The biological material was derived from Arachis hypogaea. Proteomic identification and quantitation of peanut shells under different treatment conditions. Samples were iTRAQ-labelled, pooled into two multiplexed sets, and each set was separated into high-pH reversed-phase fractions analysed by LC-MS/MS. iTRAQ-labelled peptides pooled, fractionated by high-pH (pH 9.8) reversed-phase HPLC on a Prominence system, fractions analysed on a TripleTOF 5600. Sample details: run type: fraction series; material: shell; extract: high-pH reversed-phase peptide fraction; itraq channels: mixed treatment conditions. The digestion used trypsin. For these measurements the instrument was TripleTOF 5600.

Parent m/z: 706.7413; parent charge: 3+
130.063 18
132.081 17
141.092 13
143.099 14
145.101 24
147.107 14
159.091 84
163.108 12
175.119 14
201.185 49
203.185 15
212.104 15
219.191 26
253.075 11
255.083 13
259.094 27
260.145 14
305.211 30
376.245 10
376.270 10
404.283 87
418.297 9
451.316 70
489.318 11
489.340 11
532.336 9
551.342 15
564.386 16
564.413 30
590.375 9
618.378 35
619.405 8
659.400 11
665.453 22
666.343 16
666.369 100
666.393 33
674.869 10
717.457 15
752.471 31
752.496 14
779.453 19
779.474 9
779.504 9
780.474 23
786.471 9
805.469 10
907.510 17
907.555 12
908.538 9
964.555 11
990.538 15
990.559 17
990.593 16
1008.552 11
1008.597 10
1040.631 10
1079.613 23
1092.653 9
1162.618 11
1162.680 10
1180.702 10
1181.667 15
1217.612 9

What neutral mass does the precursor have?
It comes to 2117.202 Da, via (m/z − 1.00728) × 3.

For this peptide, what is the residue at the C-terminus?
That is lysine (K).

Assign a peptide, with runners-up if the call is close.
(itraq8)-VFDLQTATWSTLK(itraq8)
Certainty: 0.99
Close rivals: none in contention

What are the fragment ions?
159.091 = imm W, 305.211 = intact tag, 404.283 = b1, 451.316 = y1, 551.342 = b2, 564.413 = y2, 665.453 = y3, 666.369 = b3, 752.471 = y4, 779.453 = b4, 907.510 = b5, 990.559 = b6-H2O, 1008.552 = b6, 1079.613 = b7, 1092.653 = y7-H2O, 1162.618 = b8-H2O

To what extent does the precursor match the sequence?
The error is +1.8 ppm relative to the theoretical m/z of 706.7400.

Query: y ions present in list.
y1, y2, y3 and y4.

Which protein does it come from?
ACB domain-containing protein (Ahy_A09g044692, A0A445BKI9), residues 277 to 289; the same sequence is also encoded elsewhere (other genes: 1).